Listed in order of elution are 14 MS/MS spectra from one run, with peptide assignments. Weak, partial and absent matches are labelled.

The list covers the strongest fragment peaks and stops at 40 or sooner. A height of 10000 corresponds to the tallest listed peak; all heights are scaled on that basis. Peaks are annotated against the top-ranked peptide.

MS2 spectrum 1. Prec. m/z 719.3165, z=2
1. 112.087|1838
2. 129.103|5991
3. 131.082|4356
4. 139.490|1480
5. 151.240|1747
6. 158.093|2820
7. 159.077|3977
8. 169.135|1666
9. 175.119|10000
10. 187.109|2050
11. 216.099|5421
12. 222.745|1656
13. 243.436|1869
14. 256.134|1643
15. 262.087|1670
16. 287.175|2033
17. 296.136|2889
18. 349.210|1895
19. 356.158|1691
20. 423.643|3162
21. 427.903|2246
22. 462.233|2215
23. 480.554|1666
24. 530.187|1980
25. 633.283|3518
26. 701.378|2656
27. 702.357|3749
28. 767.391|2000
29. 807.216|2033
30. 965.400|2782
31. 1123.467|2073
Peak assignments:
175.119  y1
633.283  y5
965.400  y8
1123.467  y10
159.077  b2
216.099  b3
158.093  y1-NH3
131.082  a2
187.109  internal VS
112.087  imm. R-NH3
Top candidate: SAGVSAC(cam)ATPSNC(cam)R
Certainty: 90%
Competing matches: none close
Elemental formula: C54H92N20O22S2
Cleavages seen: 6 of 13
Precursor neutral mass: 1436.618 Da

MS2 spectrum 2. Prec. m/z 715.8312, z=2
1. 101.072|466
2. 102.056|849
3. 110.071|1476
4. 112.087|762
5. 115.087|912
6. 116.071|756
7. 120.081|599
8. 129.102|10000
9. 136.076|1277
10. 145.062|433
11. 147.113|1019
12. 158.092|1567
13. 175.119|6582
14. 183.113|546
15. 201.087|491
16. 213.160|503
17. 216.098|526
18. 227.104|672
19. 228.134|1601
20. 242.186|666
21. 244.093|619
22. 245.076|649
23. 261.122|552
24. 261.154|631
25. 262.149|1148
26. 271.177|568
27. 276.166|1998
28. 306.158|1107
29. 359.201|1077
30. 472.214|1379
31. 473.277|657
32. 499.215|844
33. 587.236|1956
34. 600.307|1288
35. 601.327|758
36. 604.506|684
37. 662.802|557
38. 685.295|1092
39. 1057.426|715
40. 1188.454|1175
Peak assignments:
175.119  y1
306.158  y2
685.295  y5
1057.426  y8
1188.454  y9
242.186  b2
158.092  y1-NH3
101.072  imm. Q
102.056  imm. E
112.087  imm. R-NH3
136.076  imm. Y
Top candidate: LKMEQDSYEMR as its M+1 isotope
Certainty: 98%
Competing matches: none close
Elemental formula: C59H96N16O21S2
Cleavages seen: 5 of 10
Precursor neutral mass: 1429.648 Da (M+1 peak)

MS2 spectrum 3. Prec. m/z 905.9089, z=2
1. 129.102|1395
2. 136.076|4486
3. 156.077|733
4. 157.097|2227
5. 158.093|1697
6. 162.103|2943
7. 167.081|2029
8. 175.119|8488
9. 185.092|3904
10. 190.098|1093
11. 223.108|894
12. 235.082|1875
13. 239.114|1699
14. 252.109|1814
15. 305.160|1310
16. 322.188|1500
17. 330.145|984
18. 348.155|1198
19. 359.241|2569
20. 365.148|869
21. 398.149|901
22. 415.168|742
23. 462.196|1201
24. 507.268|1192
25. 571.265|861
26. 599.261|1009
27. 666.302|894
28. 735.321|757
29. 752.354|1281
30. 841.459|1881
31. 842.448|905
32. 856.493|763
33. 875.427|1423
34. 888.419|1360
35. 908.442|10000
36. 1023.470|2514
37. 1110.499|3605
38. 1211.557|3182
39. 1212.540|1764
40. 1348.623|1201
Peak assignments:
175.119  y1
322.188  y2
507.268  y4
752.354  y6
908.442  y8
1023.470  y9
1110.499  y10
1211.557  y11
1348.623  y12
185.092  b2
348.155  b3
462.196  b4
599.261  b5
158.093  y1-NH3
305.160  y2-NH3
735.321  y6-NH3
666.302  y12-NH3++
167.081  b2-H2O
330.145  b3-H2O
157.097  a2
571.265  a5
239.114  internal HT
252.109  internal NH
365.148  internal SYN
136.076  imm. Y
Top candidate: PSYNHTSN(deam)GVNMANFR as its M+1 isotope
Certainty: 90%
Competing matches: none close
Elemental formula: C76H112N24O26S
Cleavages seen: 11 of 15
Precursor neutral mass: 1809.803 Da (M+1 peak)

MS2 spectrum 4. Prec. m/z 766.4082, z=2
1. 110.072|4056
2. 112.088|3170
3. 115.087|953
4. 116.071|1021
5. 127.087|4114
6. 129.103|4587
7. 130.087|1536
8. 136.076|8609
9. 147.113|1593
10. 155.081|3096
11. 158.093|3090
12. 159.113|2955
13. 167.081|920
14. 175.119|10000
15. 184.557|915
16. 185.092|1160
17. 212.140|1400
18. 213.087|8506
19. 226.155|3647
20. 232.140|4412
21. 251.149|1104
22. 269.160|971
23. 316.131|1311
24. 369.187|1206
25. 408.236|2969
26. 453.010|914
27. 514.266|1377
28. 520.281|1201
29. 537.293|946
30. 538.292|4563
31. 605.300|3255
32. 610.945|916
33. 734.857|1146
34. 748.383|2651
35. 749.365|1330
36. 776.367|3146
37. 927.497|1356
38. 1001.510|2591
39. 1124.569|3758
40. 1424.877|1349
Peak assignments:
175.119  y1
605.300  y5
514.266  y9++
1124.569  y10
155.081  b2
408.236  b4
927.497  b9
158.093  y1-NH3
127.087  a2
112.088  imm. R-NH3
Top candidate: GPPRPPPLDSQTNR
Certainty: 85%
Competing matches: none close
Elemental formula: C65H106N22O21
Cleavages seen: 5 of 13
Precursor neutral mass: 1530.802 Da

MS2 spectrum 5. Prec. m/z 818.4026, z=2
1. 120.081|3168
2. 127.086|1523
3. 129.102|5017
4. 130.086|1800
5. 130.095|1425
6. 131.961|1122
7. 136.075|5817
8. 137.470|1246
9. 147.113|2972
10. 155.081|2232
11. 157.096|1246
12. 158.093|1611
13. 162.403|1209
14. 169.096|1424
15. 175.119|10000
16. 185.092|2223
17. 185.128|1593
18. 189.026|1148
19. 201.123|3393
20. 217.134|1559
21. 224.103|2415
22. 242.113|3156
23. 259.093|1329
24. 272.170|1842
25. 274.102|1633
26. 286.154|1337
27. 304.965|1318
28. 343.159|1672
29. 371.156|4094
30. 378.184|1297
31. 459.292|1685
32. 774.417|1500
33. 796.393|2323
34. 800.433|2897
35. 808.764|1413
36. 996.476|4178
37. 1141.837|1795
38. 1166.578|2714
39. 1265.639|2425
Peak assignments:
175.119  y1
796.393  y7
996.476  y9
1166.578  y11
1265.639  y12
185.092  b2
242.113  b3
371.156  b4
158.093  y1-NH3
224.103  b3-H2O
157.096  a2
343.159  a4
185.128  internal LA
274.102  internal SGE
136.075  imm. Y
Top candidate: PSGEVGLAEAQASYTR
Certainty: 90%
Competing matches: none close
Elemental formula: C69H110N20O26
Cleavages seen: 7 of 15
Precursor neutral mass: 1634.791 Da

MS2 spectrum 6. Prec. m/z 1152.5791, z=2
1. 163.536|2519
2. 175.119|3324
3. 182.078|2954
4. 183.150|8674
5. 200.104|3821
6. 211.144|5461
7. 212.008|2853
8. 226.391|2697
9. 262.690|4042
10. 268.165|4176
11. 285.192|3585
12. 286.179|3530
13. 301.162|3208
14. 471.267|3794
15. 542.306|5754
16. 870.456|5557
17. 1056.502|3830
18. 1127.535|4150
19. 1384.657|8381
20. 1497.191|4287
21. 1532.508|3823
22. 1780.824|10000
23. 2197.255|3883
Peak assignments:
175.119  y1
471.267  y4
542.306  y5
870.456  y9
1056.502  y11
1127.535  y12
1384.657  y15
1780.824  y19
200.104  b3
183.150  internal IP-CO
211.144  internal IP
268.165  internal GIP
Top candidate: AAGIPIPSPDGEAAGEAAGEAPAQR as its M+1 isotope
Certainty: 90%
Competing matches: none close
Elemental formula: C97H155N29O36
Cleavages seen: 9 of 24
Precursor neutral mass: 2303.144 Da (M+1 peak)

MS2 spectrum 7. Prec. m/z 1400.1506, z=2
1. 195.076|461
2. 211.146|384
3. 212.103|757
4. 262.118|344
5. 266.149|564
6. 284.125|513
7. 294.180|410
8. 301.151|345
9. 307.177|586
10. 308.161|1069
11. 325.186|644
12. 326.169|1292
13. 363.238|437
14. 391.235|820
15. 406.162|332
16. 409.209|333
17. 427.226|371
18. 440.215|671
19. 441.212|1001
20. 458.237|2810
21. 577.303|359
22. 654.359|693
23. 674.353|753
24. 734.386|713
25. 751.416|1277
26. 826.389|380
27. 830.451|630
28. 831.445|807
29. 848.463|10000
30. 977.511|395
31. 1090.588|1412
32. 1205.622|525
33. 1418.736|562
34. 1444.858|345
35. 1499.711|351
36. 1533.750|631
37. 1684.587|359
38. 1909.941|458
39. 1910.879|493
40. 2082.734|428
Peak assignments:
458.237  y4
654.359  y6
751.416  y7
848.463  y8
977.511  y9
1090.588  y10
1205.622  y11
1418.736  y13
1533.750  y14
1910.879  y17
212.103  b2
325.186  b3
440.215  b4
441.212  y4-NH3
734.386  y7-NH3
830.451  y8-H2O
831.445  y8-NH3
195.076  b2-NH3
307.177  b3-H2O
308.161  b3-NH3
211.146  internal PL
262.118  internal NF
284.125  internal PAD
294.180  internal PPV
326.169  internal PLD
391.235  internal PPPV
577.303  internal PPVPAD
Top candidate: NPLDTSNFDN(deam)FDNVDLEPPPVPADR
Certainty: 75%
Competing matches: NPLDTSNFDNFDNVDLEPPPVPADR as its M+1 isotope (prob. 5%); NPLDTSN(deam)FDNFDNVDLEPPPVPADR (prob. 5%)
Precursor neutral mass: 2798.287 Da

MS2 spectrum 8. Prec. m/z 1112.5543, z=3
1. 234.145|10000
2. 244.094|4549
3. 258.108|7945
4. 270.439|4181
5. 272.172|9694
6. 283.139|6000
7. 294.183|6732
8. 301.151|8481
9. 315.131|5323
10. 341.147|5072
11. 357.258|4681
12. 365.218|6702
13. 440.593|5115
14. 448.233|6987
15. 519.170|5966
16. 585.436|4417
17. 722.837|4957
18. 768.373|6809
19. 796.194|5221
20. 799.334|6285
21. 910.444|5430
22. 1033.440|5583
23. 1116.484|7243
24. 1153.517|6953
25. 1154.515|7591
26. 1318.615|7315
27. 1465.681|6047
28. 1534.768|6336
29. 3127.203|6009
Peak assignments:
294.183  y2
365.218  y3
1534.768  y13
799.334  b7
1033.440  b9
1318.615  b12
1116.484  b10-H2O
315.131  internal NAE
341.147  internal PNE
Top candidate: SSPNEFHAYTIALEQLNQINAEKDQEAFK
Certainty: 60%
Competing matches: none close
Precursor neutral mass: 3334.641 Da

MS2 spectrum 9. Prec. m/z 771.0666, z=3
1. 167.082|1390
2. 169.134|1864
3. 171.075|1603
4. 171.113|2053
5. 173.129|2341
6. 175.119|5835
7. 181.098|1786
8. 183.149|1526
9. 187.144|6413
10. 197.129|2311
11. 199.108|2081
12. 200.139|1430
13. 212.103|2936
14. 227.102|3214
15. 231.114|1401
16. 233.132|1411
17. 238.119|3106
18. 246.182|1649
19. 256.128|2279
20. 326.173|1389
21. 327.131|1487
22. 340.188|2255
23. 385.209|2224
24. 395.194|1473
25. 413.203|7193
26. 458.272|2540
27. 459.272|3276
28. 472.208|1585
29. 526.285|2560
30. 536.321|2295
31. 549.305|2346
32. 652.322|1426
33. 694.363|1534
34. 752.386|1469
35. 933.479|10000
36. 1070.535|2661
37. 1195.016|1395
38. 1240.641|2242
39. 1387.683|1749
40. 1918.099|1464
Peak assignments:
175.119  y1
536.321  y4
326.173  y5++
933.479  y8
1070.535  y9
1240.641  y11
694.363  y12++
183.149  a2
238.119  internal PGT-H2O
256.128  internal PGT
340.188  internal PEI
Top candidate: LPGTESPEIFGLHPNADITFR
Certainty: 90%
Competing matches: none close
Elemental formula: C105H159N27O32
Cleavages seen: 7 of 20
Precursor neutral mass: 2310.178 Da

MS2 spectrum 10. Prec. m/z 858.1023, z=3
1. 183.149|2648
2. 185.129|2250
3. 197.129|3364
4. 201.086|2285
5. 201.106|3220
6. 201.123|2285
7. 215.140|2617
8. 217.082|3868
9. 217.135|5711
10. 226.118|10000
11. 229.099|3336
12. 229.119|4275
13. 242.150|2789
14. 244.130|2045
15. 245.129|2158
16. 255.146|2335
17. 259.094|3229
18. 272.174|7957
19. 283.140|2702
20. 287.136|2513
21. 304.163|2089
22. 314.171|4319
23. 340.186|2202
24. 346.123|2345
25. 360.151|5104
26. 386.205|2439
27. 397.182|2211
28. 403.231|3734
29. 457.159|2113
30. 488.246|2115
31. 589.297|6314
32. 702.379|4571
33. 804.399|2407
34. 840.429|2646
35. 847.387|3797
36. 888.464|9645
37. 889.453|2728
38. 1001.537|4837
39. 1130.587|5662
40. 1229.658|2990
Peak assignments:
304.163  y2
403.231  y3
589.297  y5
702.379  y6
888.464  y7
1001.537  y8
1130.587  y9
1229.658  y10
197.129  b2
287.136  y2-NH3
386.205  y3-NH3
283.140  internal PQG
397.182  internal PQGN
Top candidate: VPFDKPMMPQGNVEIWLGEVER as its M+1 isotope
Certainty: 85%
Competing matches: none close
Elemental formula: C116H179N29O33S2
Cleavages seen: 9 of 21
Precursor neutral mass: 2571.285 Da (M+1 peak)

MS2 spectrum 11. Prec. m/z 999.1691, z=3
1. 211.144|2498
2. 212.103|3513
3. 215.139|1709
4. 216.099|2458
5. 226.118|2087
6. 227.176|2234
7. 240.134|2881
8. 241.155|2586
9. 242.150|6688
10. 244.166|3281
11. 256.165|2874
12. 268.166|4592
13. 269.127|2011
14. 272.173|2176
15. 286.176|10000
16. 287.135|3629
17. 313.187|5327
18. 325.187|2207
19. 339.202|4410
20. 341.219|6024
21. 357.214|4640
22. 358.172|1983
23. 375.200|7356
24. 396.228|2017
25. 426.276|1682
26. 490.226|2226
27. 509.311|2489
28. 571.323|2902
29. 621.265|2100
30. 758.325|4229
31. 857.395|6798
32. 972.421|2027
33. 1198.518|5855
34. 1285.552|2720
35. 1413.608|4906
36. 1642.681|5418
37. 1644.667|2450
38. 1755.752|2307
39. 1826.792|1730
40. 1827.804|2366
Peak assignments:
375.200  y3
490.226  y4
621.265  y5
758.325  y6
857.395  y7
972.421  y8
1198.518  y10
1285.552  y11
1413.608  y13
1642.681  y16
1755.752  y17
1826.792  y18
286.176  b3
357.214  b4
287.135  y2-NH3
358.172  y3-NH3
268.166  b3-H2O
339.202  b4-H2O
509.311  b6-H2O
216.099  internal SQ
242.150  internal ALG
256.165  internal ALA
313.187  internal QAL
1827.804  y18 M+1
Top candidate: TALALGIAAVASQALGGDGASPEDVHMDAER as its M+2 isotope
Certainty: 90%
Competing matches: none close
Elemental formula: C125H205N37O46S
Cleavages seen: 14 of 30
Precursor neutral mass: 2994.485 Da (M+2 peak)

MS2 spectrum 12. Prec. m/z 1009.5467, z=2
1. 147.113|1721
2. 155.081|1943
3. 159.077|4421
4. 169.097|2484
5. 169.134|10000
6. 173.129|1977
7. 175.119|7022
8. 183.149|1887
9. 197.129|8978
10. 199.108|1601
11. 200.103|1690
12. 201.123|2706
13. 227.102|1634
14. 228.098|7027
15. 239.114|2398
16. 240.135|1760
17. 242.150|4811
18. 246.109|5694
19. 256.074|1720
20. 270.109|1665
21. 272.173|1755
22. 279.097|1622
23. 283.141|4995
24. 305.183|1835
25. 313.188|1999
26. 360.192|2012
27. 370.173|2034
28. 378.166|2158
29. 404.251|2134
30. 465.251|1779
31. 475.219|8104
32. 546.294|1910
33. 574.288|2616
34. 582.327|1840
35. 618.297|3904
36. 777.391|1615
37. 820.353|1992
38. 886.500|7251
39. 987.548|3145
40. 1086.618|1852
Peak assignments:
147.113  y1
305.183  y3
404.251  y4
886.500  y9
987.548  y10
1086.618  y11
159.077  b2
246.109  b3
201.123  y2-NH3
228.098  b3-H2O
283.141  internal PGQ
360.192  internal PVY
370.173  internal PGQS
378.166  internal VYD
475.219  internal PVYD
574.288  internal PVYDV
582.327  internal PGQSIV
Top candidate: TGSIPVYDVVTPGQSIVSAK
Certainty: 90%
Competing matches: none close
Elemental formula: C90H148N22O30
Cleavages seen: 8 of 19
Precursor neutral mass: 2017.079 Da

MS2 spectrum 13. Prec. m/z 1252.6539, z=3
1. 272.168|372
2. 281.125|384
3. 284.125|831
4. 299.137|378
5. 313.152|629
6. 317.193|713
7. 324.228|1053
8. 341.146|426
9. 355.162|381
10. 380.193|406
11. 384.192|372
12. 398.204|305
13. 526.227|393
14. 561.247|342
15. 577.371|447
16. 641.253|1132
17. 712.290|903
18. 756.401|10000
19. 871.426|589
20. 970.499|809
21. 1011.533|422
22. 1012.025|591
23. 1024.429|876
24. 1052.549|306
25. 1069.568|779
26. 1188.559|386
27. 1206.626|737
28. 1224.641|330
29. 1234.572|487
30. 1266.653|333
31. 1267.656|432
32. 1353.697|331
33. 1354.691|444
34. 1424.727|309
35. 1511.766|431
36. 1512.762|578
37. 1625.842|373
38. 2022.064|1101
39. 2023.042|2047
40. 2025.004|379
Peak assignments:
317.193  y3
756.401  y8
871.426  y9
970.499  y10
1069.568  y11
1206.626  y12
1353.697  y13
1424.727  y14
1511.766  y15
2022.064  y21
1011.533  y21++
355.162  b4
712.290  b8
1024.429  b12
1234.572  b14
1052.549  y11-NH3
284.125  internal PGE
299.137  internal PGGS
313.152  internal PSGA
324.228  internal PLL
341.146  internal PGEG
398.204  internal PGGSV
526.227  internal PGEGAN
1354.691  y13 M+1
1512.762  y15 M+1
Top candidate: APGEGANDPSGAPLLLGTLPGGSVLSAFHVVDPAAAEAAR as its M+3 isotope
Certainty: 90%
Competing matches: none close
Elemental formula: C165H262N46O54
Cleavages seen: 14 of 39
Precursor neutral mass: 3754.940 Da (M+3 peak)

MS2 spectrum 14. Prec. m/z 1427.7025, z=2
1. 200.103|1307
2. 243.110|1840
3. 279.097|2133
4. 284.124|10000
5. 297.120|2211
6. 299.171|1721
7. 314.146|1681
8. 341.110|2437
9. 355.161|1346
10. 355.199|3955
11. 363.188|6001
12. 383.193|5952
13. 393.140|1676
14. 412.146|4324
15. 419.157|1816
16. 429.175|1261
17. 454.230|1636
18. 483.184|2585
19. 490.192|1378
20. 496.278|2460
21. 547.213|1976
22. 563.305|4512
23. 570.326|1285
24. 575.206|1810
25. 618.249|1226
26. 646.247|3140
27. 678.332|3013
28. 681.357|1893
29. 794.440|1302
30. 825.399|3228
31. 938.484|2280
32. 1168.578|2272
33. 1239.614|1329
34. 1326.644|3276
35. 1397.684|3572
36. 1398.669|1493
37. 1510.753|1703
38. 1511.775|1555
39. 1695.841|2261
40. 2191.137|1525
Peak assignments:
363.188  y3
563.305  y5
678.332  y6
825.399  y7
938.484  y8
1168.578  y10
1239.614  y11
1326.644  y12
1397.684  y13
1510.753  y14
1695.841  y16
2191.137  y21
279.097  b2
393.140  b3
575.206  b6-NH3
646.247  b7-NH3
200.103  internal AGA
243.110  internal NAG
284.124  internal PAD
299.171  internal LGQ
314.146  internal NAGA
355.161  internal APAD
383.193  internal PADV
496.278  internal PADVL
Top candidate: YDNAGAAPADVLGQLASATELFDSISEK as its M+1 isotope
Certainty: 98%
Competing matches: none close
Elemental formula: C124H193N31O46
Cleavages seen: 14 of 27
Precursor neutral mass: 2853.390 Da (M+1 peak)

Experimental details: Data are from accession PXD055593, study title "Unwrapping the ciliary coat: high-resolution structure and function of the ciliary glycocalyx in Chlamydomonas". The biological material was derived from Chlamydomonas reinhardtii. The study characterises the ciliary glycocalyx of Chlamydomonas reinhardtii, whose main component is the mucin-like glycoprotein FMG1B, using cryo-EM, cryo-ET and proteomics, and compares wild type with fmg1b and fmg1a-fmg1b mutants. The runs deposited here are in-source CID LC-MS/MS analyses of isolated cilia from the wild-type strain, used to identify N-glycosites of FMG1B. Conditions of this sample: strain: M32; genotype: wild type; material: isolated cilia. The sample was digested using trypsin. Spectra from Q Exactive HF, fragmentation method HCD.